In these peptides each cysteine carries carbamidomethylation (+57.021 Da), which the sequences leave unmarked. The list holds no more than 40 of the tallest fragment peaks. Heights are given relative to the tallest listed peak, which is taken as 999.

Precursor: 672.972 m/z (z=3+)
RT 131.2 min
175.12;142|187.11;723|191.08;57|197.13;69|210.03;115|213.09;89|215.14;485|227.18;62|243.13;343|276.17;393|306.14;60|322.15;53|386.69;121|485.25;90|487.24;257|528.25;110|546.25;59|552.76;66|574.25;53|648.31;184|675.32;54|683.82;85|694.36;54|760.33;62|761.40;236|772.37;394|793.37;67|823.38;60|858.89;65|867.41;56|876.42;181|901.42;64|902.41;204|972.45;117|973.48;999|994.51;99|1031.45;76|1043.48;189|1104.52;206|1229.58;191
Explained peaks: y1+ +R at 175.12 | y2+ +T at 276.17 | y4+ +HD at 528.25 | y5+ +F at 675.32 | y6+ +P at 772.37 | y6++ at 386.69 | y7+ +E at 901.42 | y8+ +A at 972.45 | y9+ +A at 1043.48 | y11++ +HW at 683.82 | a2+ at 187.11 | int. SAF at 306.14
First choice: DVSAFMHWAAEPFHDTR
P(correct): 0.99
Modifications: none
Chemical formula: C91H125N25O26S
Theoretical neutral mass: 2015.8948 Da
Cleavages seen: 9 of 16
Protein: Cytochrome c domain-containing protein (cyc-1, Q18853)
Position in protein: 221-237
Order taken from the database: D1-M6, H7-W8, H14-D15
Apparently also in the isolation window: EIMPDLYFYR [z=2] - b2+ at 243.13 | y3+ at 485.25 | y4+ at 648.31 | y6+ at 876.42 | y7+ at 973.48 | y8+ at 1104.52

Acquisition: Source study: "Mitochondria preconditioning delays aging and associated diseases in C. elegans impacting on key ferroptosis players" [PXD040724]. Species: Caenorhabditis elegans. Sample details: material: whole worms; extract: tryptic digest of worm lysate. Proteolysis: trypsin. Instrument used: Q Exactive.